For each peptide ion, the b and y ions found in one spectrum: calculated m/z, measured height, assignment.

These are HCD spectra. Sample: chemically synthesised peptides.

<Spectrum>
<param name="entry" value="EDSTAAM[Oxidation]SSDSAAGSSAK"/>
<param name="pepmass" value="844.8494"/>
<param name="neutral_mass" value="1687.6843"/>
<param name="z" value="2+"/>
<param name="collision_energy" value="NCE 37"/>
<mz_array>147.113 218.150 245.077 305.182 332.109 392.214 449.235 520.273 591.310 678.342 793.369 880.401 967.433 1114.468 1185.505</mz_array>
<intensity_array>13.1 14.2 22.9 22.8 15.7 27.4 76.8 68.3 35.3 62.5 29.6 40.0 100.0 34.9 30.9</intensity_array>
<assignment>"y1+" "y2+" "b2+" "y3+" "b3+" "y4+" "y5+" "y6+" "y7+" "y8+" "y9+" "y10+" "y11+" "y12+" "y13+"</assignment>
</Spectrum>

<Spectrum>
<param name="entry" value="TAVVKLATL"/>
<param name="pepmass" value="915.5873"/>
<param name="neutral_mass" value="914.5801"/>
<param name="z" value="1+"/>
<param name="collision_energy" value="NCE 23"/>
<mz_array>272.160 371.229 499.324 545.366 612.408 644.434 683.445 784.493</mz_array>
<intensity_array>11.9 26.2 13.3 22.6 76.9 9.5 100.0 70.5</intensity_array>
<assignment>"b3+" "b4+" "b5+" "y5+" "b6+" "y6+" "b7+" "b8+"</assignment>
</Spectrum>

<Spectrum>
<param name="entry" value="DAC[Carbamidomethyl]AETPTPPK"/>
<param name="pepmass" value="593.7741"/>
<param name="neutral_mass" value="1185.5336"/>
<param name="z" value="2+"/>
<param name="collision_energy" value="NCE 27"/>
<mz_array>147.113 187.071 244.166 341.218 347.102 418.139 442.266 500.742 536.261 539.319 547.182 640.366 648.229 769.409 840.446 846.330 1000.477</mz_array>
<intensity_array>3.5 18.6 11.3 74.1 38.5 8.5 3.3 72.6 1.7 26.7 6.8 37.6 9.4 66.8 100.0 4.9 35.4</intensity_array>
<assignment>"y1+" "b2+" "y2+" "y3+" "b3+" "b4+" "y4+" "y9++" "y10++" "y5+" "b5+" "y6+" "b6+" "y7+" "y8+" "b8+" "y9+"</assignment>
</Spectrum>

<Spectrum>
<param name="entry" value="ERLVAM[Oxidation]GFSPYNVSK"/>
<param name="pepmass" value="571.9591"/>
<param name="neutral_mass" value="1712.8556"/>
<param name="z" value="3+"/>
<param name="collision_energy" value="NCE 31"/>
<mz_array>147.113 234.145 285.174 286.151 305.663 333.213 354.190 358.692 387.202 397.706 399.235 447.256 460.737 498.303 504.253 569.341 608.787 610.320 707.372 716.376 773.397 794.404 920.466 941.473 998.494 1007.498</mz_array>
<intensity_array>17.7 23.4 3.5 4.7 1.4 8.9 47.4 13.5 12.4 14.0 6.0 26.8 3.1 25.2 9.6 64.3 1.5 20.9 100.0 29.2 71.5 81.6 12.2 6.6 15.8 11.4</intensity_array>
<assignment>"y1+" "y2+" "b5++" "b2+" "y5++" "y3+" "y6++" "b6++" "b7++" "y7++" "b3+" "y4+" "b8++" "b4+" "b9++" "b5+" "y11++" "y5+" "y6+" "b6+" "b7+" "y7+" "b8+" "y8+" "y9+" "b9+"</assignment>
</Spectrum>